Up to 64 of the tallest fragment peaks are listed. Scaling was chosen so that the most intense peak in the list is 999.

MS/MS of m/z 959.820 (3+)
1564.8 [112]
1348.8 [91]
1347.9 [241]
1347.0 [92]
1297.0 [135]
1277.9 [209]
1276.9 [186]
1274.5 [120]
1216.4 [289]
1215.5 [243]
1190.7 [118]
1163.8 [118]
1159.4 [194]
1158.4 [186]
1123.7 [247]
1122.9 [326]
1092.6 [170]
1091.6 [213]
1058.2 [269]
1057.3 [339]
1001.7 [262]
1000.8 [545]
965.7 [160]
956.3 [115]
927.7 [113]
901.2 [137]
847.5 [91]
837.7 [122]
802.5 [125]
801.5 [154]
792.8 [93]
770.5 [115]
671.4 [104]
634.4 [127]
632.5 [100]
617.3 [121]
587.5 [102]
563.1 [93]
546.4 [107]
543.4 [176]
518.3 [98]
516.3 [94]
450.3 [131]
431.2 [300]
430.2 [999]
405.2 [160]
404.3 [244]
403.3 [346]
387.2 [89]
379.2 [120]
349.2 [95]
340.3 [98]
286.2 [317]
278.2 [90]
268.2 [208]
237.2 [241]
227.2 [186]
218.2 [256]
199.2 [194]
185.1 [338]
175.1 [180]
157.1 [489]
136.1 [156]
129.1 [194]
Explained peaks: 129.1 y1-H2O+, 136.1 Imm-Y, 157.1 a2+, 185.1 b2+, 218.2 y2+, 268.2 b3-H2O+, 286.2 b3+, 430.2 y4+, 543.4 y5+, 546.4 b5-NH3+, 563.1 b5+, 617.3 b6-NH3+, 634.4 b6+, 671.4 y6+, 770.5 y7+, 1000.8 y18++, 1057.3 y19++, 1122.9 y20++, 1158.4 y21++, 1215.5 y22++ or b22-H2O++, 1297.0 y23++, 1347.0 y24++
Best hit: AITYNAMLAETSTVFHQNDVKIPDAK [confident]
Theoretical neutral mass: 2876.4378 Da
Matched intensity: 45%
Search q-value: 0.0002
Precursor neutral mass: 2876.438 Da

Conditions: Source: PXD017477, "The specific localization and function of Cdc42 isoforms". The specimen is from Homo sapiens. Experimental condition: strain: HEK; material: cell lysate; extract: GFP-Trap immunoprecipitation, on-bead trypsin/LysC digest; time: 2 days after transfection. Protein digestion was performed with trypsin. Tandem mass spectra were obtained on Orbitrap Fusion by means of HCD fragmentation. MS2 resolution: low (0.5 m/z tolerance).